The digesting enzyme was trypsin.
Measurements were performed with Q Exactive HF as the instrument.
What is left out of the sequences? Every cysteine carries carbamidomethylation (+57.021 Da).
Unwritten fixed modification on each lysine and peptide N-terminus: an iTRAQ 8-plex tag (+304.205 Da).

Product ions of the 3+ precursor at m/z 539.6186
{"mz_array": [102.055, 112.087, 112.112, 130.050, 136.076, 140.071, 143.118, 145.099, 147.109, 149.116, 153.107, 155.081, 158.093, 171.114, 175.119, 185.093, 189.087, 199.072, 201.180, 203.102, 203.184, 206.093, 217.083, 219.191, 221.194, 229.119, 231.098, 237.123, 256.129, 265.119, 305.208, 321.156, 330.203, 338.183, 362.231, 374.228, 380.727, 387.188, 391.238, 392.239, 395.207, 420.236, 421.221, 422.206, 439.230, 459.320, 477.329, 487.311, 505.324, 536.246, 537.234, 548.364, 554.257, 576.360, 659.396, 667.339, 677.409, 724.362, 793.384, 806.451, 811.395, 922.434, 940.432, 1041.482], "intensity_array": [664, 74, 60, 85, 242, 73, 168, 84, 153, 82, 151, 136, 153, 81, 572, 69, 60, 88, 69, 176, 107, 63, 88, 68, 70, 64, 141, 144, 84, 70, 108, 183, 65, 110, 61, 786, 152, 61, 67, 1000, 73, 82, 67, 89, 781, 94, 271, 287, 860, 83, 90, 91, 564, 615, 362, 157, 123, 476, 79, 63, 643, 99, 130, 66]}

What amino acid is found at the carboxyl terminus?
Arginine (R)

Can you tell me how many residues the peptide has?
Its length is 12 residues.

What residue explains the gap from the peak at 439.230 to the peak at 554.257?
That is a gap of 115.027, so it matches aspartate (D) (residue mass 115.027).

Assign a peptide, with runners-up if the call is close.
SLATESGLDTYR
Probability: 0.99

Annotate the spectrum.
m/z 102.055: imm(E)
m/z 112.087: imm(R-NH3)
m/z 136.076: imm(Y)
m/z 143.118: internal GL-CO
m/z 158.093: y1-NH3
m/z 171.114: internal GL
m/z 175.119: y1
m/z 189.087: internal ES-CO
m/z 199.072: internal ES-H2O
m/z 203.102: internal TE-CO
m/z 217.083: internal ES
m/z 229.119: internal LD
m/z 231.098: internal TE
m/z 237.123: internal TY-CO
m/z 265.119: internal TY
m/z 321.156: y2-NH3
m/z 338.183: y2
m/z 387.188: internal ESGL
m/z 392.239: b1
m/z 421.221: y3-H2O
m/z 422.206: y3-NH3
m/z 439.230: y3
m/z 477.329: a2
m/z 487.311: b2-H2O
m/z 505.324: b2
m/z 536.246: y4-H2O
m/z 537.234: y4-NH3
m/z 548.364: a3
m/z 554.257: y4
m/z 576.360: b3
m/z 659.396: b4-H2O
m/z 667.339: y5
m/z 677.409: b4
m/z 724.362: y6
m/z 793.384: y7-H2O
m/z 806.451: b5
m/z 811.395: y7
m/z 922.434: y8-H2O
m/z 940.432: y8
m/z 1041.482: y9

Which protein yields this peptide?
Alpha-N-acetylglucosaminidase (HSD17B1, A0A8C2P4Z2), residues 54 to 65.

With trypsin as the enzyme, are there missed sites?
Zero missed sites.

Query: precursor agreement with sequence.
Theoretical m/z = 539.6193, thus error = -1.3 ppm.